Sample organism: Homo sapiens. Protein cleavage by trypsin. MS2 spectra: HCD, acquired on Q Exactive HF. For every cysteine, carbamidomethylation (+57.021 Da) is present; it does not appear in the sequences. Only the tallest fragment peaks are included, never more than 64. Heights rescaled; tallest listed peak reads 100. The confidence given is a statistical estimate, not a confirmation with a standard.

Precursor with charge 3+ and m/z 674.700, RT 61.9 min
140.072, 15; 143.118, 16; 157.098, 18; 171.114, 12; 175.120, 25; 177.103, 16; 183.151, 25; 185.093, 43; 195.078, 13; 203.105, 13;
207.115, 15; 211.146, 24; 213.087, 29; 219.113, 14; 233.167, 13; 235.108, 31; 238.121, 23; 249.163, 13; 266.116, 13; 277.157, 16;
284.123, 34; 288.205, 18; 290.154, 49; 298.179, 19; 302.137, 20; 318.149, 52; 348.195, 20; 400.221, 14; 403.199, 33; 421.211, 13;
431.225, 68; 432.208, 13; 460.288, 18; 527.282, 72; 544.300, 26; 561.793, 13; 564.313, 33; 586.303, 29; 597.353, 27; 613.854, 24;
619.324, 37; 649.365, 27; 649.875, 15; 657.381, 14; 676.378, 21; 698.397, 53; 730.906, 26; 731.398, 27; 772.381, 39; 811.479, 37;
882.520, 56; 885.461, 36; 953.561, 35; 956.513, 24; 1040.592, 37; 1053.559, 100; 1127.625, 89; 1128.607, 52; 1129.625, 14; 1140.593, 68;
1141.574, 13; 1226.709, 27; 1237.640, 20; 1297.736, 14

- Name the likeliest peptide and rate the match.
  ETAFLYAVSSAALTHTLAR
ID confidence: 0.99

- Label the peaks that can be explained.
  175.12 y1; 460.29 y4; 597.35 y5; 698.40 y6; 811.48 y7; 882.52 y8; 953.56 y9; 1040.59 y10; 1127.63 y11; 564.31 y11++; 1226.71 y12; 613.85 y12++; 1297.74 y13; 649.37 y13++; 730.91 y14++; 302.14 b3; 213.09 b2-H2O; 284.12 b3-H2O; 203.11 a2; 348.20 LYA internal; 421.21 YAVS internal

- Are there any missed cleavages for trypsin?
  Missed cleavages: none.

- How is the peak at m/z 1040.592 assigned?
  That peak, m/z 1040.592, is y10: the last 10 residues (SAALTHTLAR), charge 1+.

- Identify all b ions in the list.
  b3.

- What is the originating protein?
  Protein Wnt-9b (WNT9B, O14905), residues 115 to 133.